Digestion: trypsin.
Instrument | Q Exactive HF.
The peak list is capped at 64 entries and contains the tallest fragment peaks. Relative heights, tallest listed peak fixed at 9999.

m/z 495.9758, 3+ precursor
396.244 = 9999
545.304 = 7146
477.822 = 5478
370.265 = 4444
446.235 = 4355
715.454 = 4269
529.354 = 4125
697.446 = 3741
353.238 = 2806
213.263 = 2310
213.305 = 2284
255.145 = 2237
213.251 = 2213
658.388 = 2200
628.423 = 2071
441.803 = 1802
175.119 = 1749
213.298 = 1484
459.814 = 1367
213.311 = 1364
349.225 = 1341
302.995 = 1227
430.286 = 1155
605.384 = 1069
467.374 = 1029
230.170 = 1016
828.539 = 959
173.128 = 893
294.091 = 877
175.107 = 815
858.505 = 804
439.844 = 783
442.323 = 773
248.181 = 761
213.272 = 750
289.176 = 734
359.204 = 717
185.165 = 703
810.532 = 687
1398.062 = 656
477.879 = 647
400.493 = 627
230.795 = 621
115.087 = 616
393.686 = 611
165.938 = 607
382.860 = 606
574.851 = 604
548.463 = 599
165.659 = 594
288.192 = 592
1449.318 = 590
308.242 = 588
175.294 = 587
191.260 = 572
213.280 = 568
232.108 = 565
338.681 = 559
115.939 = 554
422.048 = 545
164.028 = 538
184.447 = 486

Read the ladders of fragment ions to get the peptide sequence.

Precursor neutral mass is 1484.906 Da (m/z 495.9758, charge state 3+).

Series: y; read from: C-terminus; start: water plus a proton (19.018):
y1 175.119: +156.101 = R
y3 359.204: +184.085 = a mass that would fit P + S
y4 446.235: +87.031 = S
y5 545.304: +99.069 = V
y6 658.388: +113.084 = L/I
y8 858.505: +200.117 = a mass that would fit L/I + S, or T + V
Last y ion to whole peptide (MH+): 627.41 = a gap that this step does not resolve

Here is the b series, read from the N-terminus and starting from a proton (1.007):
b2 430.286: +429.279 = a mass that would fit L/I + S, or T + V, after taking off the terminal +229.16
b3 529.354: +99.068 = V
b4 628.423: +99.069 = V
b5 715.454: +87.031 = S
b6 828.539: +113.085 = L/I

From these steps alone: <gap 429.279>VVSLLVS<gap 184.085>R. Read L as L or I.

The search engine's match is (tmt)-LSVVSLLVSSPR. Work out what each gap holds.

The gap of 429.279 is (tmt)-LS, calculated 429.279.
The gap of 184.085 is SP, calculated 184.085.
The peptide's calculated mass is 1484.913 Da.

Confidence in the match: 0.99
Fragment ions:
y1+	175.119
cleaved tag	230.170
y2-NH3+	255.145
y3+	359.204
b2+	430.286
y4+	446.235
b3+	529.354
y5+	545.304
b4+	628.423
y6+	658.388
b5-H2O+	697.446
b5+	715.454
b6-H2O+	810.532
b6+	828.539
y8+	858.505